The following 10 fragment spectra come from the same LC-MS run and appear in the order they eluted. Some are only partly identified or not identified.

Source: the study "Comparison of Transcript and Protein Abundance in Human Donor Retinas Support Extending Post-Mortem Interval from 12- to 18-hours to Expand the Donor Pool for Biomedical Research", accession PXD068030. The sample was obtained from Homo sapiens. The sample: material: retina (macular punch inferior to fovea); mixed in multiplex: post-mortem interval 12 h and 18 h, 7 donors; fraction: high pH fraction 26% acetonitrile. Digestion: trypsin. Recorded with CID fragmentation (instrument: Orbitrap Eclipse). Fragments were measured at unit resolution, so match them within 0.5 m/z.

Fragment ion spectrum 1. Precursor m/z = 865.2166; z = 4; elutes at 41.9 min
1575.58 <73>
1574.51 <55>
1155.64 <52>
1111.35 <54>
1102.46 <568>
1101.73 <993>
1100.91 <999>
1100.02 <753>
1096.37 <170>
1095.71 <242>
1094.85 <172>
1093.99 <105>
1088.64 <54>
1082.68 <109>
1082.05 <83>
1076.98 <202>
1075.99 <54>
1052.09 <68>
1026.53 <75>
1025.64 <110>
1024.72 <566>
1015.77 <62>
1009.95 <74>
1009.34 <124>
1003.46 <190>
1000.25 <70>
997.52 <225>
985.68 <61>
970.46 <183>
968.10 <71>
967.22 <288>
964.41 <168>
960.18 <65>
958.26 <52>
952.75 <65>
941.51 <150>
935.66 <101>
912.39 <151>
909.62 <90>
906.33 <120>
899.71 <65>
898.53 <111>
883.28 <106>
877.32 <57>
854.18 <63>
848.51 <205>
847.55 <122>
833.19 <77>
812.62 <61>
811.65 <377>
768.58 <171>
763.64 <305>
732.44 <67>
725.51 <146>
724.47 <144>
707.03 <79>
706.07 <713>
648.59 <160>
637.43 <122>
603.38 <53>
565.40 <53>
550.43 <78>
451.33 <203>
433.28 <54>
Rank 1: [TMTpro]-QAVEMK[TMTpro]N[Deamidated]DK[TMTpro]SEEEQSSSSVK[TMTpro] (firm, 98%)
Monoisotopic mass: 3456.8400 Da
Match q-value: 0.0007
Species: Homo sapiens
Order not shown by the fragments: M5-K6, K9-E11, E13-Q14
Identified fragments:
451.33 y1
550.43 y2
603.38 b3
637.43 y3
648.59 b6^2
706.07 b7^2
724.47 y4
725.51 b11^3
732.44 b4
763.64 b8^2
768.58 b12^3
811.65 y5 or b13^3
883.28 b15^3
898.53 y6
899.71 y6 13C
909.62 y16^3
912.39 b16^3
941.51 b17^3
952.75 y17^3
958.26 y12-18^2
967.22 y12^2
970.46 b18^3
985.68 y18^3
1003.46 b19^3 or y19-18^3
1009.34 y19^3
1015.77 y13-18^2
1024.72 y13^2
1082.05 y14^2
1155.64 y8

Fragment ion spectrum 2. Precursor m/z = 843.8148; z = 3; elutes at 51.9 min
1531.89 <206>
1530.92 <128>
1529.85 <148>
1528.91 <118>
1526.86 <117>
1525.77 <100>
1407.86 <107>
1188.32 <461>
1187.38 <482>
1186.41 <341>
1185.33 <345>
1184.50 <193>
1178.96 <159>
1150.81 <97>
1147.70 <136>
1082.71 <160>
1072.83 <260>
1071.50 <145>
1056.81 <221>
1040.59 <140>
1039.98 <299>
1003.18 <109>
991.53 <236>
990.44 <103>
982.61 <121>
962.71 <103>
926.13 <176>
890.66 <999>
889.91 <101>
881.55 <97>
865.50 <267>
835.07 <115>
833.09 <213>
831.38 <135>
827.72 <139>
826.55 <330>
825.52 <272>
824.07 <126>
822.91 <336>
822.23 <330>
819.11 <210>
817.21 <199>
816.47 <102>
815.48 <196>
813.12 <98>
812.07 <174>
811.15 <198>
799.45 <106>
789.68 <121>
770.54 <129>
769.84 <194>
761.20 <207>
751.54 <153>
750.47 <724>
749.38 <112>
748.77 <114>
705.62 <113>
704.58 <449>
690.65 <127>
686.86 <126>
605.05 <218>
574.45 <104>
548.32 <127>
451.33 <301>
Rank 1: [TMTpro]-LGGSQEDQIK[TMTpro]N[Deamidated]AIDK[TMTpro] (firm, 98%)
Monoisotopic mass: 2528.4268 Da
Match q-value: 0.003
Species: Homo sapiens
Order not shown by the fragments: G2-D7, Q8-K10
Identified fragments:
451.33 y1
548.32 y2-18
750.47 y4
751.54 y4 13C
769.84 y8^2
833.09 b10^2
865.50 y5
881.55 b11-18^2
890.66 b11^2
926.13 b12^2
982.61 b13^2
991.53 b7
1039.98 b14^2
1056.81 y14^2

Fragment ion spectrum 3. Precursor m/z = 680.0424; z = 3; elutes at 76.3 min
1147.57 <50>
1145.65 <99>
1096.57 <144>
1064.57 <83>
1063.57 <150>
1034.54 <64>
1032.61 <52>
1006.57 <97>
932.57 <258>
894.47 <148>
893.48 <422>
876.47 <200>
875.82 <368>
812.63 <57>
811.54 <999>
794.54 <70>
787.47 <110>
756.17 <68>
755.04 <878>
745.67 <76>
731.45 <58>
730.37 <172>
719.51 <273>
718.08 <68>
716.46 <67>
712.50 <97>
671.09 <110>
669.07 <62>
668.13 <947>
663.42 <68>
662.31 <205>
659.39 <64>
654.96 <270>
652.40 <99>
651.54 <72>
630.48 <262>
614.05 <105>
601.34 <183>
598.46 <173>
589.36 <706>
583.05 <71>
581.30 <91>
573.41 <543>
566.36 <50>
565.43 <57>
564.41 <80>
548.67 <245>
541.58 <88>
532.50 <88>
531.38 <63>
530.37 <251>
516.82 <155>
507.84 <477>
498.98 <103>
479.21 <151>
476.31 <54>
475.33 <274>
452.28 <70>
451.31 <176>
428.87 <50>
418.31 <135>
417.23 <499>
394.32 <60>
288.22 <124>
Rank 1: [TMTpro]-AVPSGASTGIYEALELR (firm, 99%)
Monoisotopic mass: 2037.1067 Da
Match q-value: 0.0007
Order not shown by the fragments: A1-V2, P3-S4
Identified fragments:
288.22 y2
417.23 y3
418.31 y3 13C
475.33 b2
476.31 b2 13C
507.84 b9-18^2
516.82 b9^2
530.37 y4
531.38 y4 13C
532.50 y9^2
564.41 b10-18^2
573.41 b10^2
583.05 y10^2
601.34 y5
654.96 b11^2
659.39 b4
662.31 y12^2
716.46 b5
719.51 b12^2
730.37 y6
731.45 y6 13C
755.04 b13^2
787.47 b6
811.54 b14^2
875.82 b15^2
893.48 y7
894.47 y7 13C
932.57 b16^2
1006.57 y8
1032.61 b9
1063.57 y9
1064.57 y9 13C
1145.65 b10
1147.57 y10-17

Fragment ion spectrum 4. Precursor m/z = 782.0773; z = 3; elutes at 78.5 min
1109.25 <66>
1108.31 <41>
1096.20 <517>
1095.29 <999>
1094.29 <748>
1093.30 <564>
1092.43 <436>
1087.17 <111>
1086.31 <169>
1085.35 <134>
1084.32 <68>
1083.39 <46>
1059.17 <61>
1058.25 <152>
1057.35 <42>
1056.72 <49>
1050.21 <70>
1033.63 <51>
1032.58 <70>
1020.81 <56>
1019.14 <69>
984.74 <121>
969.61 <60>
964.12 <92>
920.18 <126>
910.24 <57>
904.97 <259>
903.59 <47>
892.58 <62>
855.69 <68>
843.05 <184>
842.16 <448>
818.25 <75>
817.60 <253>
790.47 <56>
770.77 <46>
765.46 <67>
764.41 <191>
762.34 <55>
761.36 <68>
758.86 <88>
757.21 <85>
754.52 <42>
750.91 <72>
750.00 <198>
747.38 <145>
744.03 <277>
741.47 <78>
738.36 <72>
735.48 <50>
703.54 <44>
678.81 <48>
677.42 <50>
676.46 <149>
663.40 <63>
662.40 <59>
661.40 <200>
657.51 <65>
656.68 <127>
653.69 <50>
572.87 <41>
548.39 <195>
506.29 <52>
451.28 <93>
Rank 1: [TMTpro]-LQDEIQ[Deamidated]NMK[TMTpro]EEMAR (tentative, 55%); else [TMTpro]-LQDEIQN[Deamidated]MK[TMTpro]EEMAR (speculative, 15%)
The peaks do not settle the modification site.
Identified fragments, taking the likeliest candidate:
506.29 y4
656.68 y8^2
661.40 b3
662.40 b3 13C
790.47 b4
842.16 y11^2
855.69 b9^2
903.59 b5
920.18 b10^2
964.12 y13^2
984.74 b11^2
1032.58 b6
1033.63 b6 13C
1050.21 b12^2

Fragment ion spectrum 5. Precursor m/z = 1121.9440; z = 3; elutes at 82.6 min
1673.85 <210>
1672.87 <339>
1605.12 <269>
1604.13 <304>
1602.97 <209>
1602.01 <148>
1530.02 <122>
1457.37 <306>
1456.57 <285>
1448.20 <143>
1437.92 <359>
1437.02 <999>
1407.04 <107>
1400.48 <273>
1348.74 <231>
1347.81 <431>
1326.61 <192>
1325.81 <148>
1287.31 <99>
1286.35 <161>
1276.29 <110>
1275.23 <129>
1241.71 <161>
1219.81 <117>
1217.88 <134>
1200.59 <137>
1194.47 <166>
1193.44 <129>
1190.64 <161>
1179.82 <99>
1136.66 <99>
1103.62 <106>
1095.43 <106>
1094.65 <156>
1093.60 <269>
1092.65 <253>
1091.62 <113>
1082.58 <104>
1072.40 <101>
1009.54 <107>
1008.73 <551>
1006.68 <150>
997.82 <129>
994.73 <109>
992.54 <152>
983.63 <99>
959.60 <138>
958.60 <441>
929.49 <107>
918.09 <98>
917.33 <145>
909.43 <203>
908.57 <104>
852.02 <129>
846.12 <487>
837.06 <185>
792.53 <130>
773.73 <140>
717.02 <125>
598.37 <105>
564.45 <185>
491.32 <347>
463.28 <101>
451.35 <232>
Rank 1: [TMTpro]-WPPEDEISK[TMTpro]PEVPEDVDLDLK[TMTpro] picked at isotope +1 (firm, 99%)
Monoisotopic mass: 3361.8115 Da
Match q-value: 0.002
Species: Homo sapiens
Order not shown by the fragments: P2-E4, E6-K9, P10-V12, P13-D15, V16-D17, L18-D19
Identified fragments:
451.35 y1
463.28 a1
491.32 b1
564.45 y2
792.53 y4
837.06 y12^2
846.12 b9^2
929.49 b5
958.60 y20^3
1006.68 y6
1008.73 b12^2
1103.62 y7-18
1217.88 y16^2
1219.81 b16-18^2
1275.23 y17^2
1286.35 b17^2
1347.81 y9
1348.74 y9 13C
1400.48 b19^2
1437.02 y20^2
1672.87 y12
1673.85 y12 13C

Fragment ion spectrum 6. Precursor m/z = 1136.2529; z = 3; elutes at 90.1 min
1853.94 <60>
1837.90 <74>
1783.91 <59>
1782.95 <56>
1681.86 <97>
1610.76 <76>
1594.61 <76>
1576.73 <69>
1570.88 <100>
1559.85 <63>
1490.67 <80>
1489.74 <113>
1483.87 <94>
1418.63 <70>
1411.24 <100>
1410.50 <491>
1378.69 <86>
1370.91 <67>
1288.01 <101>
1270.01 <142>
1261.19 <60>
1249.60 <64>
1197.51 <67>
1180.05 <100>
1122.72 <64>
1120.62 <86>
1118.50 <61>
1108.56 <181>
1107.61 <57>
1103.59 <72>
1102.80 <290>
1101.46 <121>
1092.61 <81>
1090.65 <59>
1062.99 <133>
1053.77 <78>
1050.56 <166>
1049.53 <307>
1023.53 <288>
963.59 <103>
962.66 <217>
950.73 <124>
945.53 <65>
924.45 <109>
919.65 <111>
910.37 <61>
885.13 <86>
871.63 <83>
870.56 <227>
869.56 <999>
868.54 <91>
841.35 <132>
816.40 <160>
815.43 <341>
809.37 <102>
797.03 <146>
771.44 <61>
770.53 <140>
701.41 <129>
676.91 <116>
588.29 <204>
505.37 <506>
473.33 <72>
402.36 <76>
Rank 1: [TMTpro]-TVPPAVPGVTFLSGGQSEEEASFNLN[Deamidated]AINR (good, 90%); else [TMTpro]-TVPPAVPGVTFLSGGQSEEEASFNLNAIN[Deamidated]R (speculative, 5%)
The peaks do not settle the modification site.
Monoisotopic mass: 3405.7377 Da
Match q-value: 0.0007
Species: Homo sapiens
Order not shown by the fragments: T1-V2, P3-A5, P7-G8, G14-Q16, S22-F23, N29-R30
Identified fragments, taking the likeliest candidate:
402.36 y3
473.33 y4
505.37 b2
588.29 y5
701.41 y6
770.53 b5
771.44 b5 13C
815.43 y7
816.40 y7 13C
869.56 b6
870.56 b6 13C
945.53 y8-17
950.73 b17^2
962.66 y18^2 or y8
1023.53 b8
1049.53 y9
1050.56 y9 13C
1092.61 y20^2
1120.62 y10
1122.72 b9
1180.05 b21^2
1249.60 y11
1270.01 y24^2
1370.91 b11
1378.69 y12
1410.50 b25^2
1483.87 b12
1489.74 y13-18
1559.85 b28^2
1570.88 b13
1576.73 y14-18
1594.61 y14

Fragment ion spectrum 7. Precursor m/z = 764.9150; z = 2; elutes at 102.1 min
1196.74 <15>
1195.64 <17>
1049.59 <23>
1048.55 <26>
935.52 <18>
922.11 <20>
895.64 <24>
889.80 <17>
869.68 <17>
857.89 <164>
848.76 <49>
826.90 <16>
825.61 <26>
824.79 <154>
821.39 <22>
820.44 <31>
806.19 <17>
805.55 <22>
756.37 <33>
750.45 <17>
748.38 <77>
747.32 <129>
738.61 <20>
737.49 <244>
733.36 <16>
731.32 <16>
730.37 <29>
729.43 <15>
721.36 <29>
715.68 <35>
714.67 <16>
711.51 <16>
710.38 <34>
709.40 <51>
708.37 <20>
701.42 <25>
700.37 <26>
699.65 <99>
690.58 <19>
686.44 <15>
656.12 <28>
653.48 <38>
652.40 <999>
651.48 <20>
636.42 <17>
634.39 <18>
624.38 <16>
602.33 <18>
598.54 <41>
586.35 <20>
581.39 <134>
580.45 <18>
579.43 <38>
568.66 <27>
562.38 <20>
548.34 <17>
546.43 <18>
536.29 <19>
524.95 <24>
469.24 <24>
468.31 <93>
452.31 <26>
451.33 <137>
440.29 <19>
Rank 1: [TMTpro]-LQYPELFDSL (good, 85%)
Monoisotopic mass: 1527.8146 Da
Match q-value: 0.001
Species: Homo sapiens
Order not shown by the fragments: L1-Y3, P4-L6, F7-L10
Identified fragments:
709.40 b3
820.44 y7
1048.55 b6

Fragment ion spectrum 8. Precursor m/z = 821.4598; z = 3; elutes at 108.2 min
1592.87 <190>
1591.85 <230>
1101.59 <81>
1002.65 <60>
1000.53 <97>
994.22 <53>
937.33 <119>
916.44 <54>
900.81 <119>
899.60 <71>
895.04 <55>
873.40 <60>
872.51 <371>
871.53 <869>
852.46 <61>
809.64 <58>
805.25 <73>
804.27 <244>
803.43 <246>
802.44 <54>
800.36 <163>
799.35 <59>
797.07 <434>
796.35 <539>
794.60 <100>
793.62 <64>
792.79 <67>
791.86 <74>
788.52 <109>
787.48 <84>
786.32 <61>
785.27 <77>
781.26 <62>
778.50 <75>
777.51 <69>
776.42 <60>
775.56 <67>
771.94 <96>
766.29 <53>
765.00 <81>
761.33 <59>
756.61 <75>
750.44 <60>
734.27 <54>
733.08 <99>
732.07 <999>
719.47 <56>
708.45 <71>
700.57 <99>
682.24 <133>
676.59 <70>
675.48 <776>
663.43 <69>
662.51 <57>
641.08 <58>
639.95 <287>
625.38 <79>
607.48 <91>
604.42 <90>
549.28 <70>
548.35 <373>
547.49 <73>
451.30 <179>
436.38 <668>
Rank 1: [TMTpro]-N[Deamidated]VFDEAILAALEPPEPK[TMTpro] (fair, 80%)
Identified fragments:
436.38 y5^2
451.30 y1
548.35 y2
549.28 y2 13C
604.42 b8^2
639.95 b9^2
675.48 b10^2
732.07 b11^2
781.26 b4
787.48 b12-18^2
796.35 b12^2
871.53 y5
872.51 y5 13C
1000.53 y6
1591.85 b12
1592.87 b12 13C

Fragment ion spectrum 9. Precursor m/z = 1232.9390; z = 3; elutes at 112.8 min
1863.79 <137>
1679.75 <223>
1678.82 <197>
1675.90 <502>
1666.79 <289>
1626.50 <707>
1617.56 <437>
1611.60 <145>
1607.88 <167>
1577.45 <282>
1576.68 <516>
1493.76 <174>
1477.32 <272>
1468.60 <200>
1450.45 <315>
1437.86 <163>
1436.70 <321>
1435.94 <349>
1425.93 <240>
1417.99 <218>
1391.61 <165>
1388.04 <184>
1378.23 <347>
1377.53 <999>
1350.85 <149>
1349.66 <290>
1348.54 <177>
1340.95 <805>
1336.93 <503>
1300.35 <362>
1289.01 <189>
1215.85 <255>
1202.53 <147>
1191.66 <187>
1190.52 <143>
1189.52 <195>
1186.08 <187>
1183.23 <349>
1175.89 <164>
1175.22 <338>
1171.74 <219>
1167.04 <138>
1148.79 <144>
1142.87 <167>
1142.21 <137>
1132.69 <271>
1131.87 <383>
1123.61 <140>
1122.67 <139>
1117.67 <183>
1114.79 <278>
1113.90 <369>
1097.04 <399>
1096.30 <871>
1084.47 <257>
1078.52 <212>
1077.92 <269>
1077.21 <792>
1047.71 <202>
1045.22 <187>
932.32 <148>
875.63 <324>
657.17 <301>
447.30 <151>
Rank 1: [TMTpro]-DDNPSLQFEAAWALTNIASGTSEQTQAVVQSN (tentative, 60%)
Identified fragments:
447.30 y4
875.63 b13^2
1096.30 b17^2
1122.67 b18-18^2
1131.87 b18^2
1175.22 b19^2
1348.54 y13
1435.94 y14
1576.68 b27^2
1678.82 b12
1679.75 b12 13C

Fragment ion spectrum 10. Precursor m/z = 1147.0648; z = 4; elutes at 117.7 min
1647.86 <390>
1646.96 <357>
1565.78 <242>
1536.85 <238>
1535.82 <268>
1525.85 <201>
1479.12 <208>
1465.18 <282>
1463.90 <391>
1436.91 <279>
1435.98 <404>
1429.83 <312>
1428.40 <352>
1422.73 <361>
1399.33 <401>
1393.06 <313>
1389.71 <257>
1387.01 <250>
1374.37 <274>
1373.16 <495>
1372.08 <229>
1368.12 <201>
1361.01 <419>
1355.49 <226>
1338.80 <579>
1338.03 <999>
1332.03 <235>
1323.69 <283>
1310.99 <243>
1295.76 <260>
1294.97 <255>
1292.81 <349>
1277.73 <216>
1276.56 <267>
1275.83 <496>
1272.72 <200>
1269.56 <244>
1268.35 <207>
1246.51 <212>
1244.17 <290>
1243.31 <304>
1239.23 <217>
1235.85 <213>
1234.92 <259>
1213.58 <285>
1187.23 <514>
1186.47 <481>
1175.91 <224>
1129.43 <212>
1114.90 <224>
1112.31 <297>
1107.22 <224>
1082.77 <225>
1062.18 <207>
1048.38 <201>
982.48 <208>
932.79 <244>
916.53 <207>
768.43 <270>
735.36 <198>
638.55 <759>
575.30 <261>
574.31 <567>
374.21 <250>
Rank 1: [TMTpro]-SVNESLNNLFITEEDYQALRTSIDAYDN[Deamidated]FDNISLAQR picked at isotope +1 (speculative, 25%); else [TMTpro]-SVN[Deamidated]ESLNNLFITEEDYQALRTSIDAYDNFDNISLAQR picked at isotope +1 (speculative, 15%); else [TMTpro]-SVNESLNNLFITEEDYQ[Deamidated]ALRTSIDAYDNFDNISLAQR picked at isotope +1 (speculative, 15%); else [TMTpro]-SVNESLNNLFITEEDYQALRTSIDAYDNFDN[Deamidated]ISLAQR picked at isotope +1 (speculative, 15%)
Identified fragments, taking the likeliest candidate:
374.21 y3
574.31 y5
575.30 y5 13C
638.55 b9^2
916.53 y8
1048.38 b7
1107.22 y19^2
1186.47 b18^2
1243.31 b19^2
1275.83 b9
1276.56 y11-17
1277.73 y11-17 13C
1372.08 b21^2
1422.73 b10
1535.82 b11
1536.85 b11 13C